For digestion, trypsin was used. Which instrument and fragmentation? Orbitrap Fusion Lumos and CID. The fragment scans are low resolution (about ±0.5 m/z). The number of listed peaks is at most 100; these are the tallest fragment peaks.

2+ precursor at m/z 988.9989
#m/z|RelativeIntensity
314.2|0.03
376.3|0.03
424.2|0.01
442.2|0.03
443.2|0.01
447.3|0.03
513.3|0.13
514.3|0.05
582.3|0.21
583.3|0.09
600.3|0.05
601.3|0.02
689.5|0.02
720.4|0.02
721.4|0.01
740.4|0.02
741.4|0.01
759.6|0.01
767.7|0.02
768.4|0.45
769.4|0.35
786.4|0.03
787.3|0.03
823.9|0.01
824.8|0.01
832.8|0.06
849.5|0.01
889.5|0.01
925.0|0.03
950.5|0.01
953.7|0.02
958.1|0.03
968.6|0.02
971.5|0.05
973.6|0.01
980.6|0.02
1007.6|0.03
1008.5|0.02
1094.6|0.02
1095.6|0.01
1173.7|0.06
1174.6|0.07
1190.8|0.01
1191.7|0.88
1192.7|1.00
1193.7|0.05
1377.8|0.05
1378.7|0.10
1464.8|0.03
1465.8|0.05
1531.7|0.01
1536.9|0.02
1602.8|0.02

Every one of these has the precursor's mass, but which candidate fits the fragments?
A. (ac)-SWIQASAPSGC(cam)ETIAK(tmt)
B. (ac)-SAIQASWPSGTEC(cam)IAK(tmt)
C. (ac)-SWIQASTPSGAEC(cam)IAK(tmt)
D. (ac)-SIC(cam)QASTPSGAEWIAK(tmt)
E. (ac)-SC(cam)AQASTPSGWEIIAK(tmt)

(B)
Counting the matched b and y ions gives 7 for A, 18 for B, 4 for C, 3 for D and 2 for E.

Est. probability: 99%
Assignments: b3 314.2 | y1 376.3 | b4-H2O 424.2 | b4 442.2 | y2 447.3 | b5 513.3 | b5 M+1 514.3 | b6-H2O 582.3 | b6 600.3 | b6 M+1 601.3 | y10++ 689.5 | y4 720.4 | b7-H2O or y12++ 768.4 | b7 786.4 | y5 849.5 | y6 950.5 | y7 1007.6 | y8 1094.6 | y8 M+1 1095.6 | y9-H2O 1173.7 | y9-NH3 1174.6 | y9 1191.7 | y10 1377.8 | y11 1464.8